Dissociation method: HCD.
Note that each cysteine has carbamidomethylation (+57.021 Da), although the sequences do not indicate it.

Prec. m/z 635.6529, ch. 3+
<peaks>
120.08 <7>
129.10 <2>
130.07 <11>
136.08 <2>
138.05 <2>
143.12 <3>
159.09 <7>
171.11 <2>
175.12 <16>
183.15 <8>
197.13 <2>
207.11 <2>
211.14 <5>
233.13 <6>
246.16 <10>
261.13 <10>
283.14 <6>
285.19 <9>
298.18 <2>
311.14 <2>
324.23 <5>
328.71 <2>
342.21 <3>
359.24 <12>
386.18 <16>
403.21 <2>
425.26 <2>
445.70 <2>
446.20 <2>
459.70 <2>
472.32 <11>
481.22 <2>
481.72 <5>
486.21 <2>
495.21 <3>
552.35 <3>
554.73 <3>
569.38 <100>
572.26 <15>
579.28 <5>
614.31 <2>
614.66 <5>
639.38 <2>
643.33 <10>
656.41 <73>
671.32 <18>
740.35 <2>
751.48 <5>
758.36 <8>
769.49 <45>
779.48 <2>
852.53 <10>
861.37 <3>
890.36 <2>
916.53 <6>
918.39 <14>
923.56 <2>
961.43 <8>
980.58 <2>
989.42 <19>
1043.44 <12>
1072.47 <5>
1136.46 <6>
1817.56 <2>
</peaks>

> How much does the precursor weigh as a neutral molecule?
Take the m/z, subtract 1.00728, multiply what remains by 3, and you get 1903.937 Da.

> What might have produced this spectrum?
RGDWVSCGAM(+15.99)LSPLLAR [firm, 99%]

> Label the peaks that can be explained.
- Imm-W, 159.09
- y1+, 175.12
- int(PL-CO), 183.15
- int(PL), 211.14
- int(M(+15.99)L-CO), 233.13
- y2+, 246.16
- int(M(+15.99)L), 261.13
- y5++, 285.19
- int(LSP), 298.18
- int(PLL), 324.23
- y6++, 328.71
- y3-NH3+, 342.21
- y3+, 359.24
- b8++, 459.70
- y4+, 472.32
- b9-H2O++, 486.21
- b9++, 495.21
- y5-NH3+, 552.35
- y5+, 569.38
- y6-NH3+, 639.38
- y6+, 656.41
- y7-H2O+, 751.48
- y7+, 769.49
- y8-CH4SO+, 852.53
- b7+, 861.37
- y8+, 916.53
- b8+, 918.39
- a9+, 961.43
- y10-CH4SO+, 980.58
- b9+, 989.42
- b10-CH4SO+, 1072.47
- b10+, 1136.46

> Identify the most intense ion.
m/z 569.38 is labelled y5+, which refers to the last 5 residues (PLLAR), charge 1+.

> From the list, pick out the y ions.
y1, y2, y3, y4, y5, y6, y7 and y8.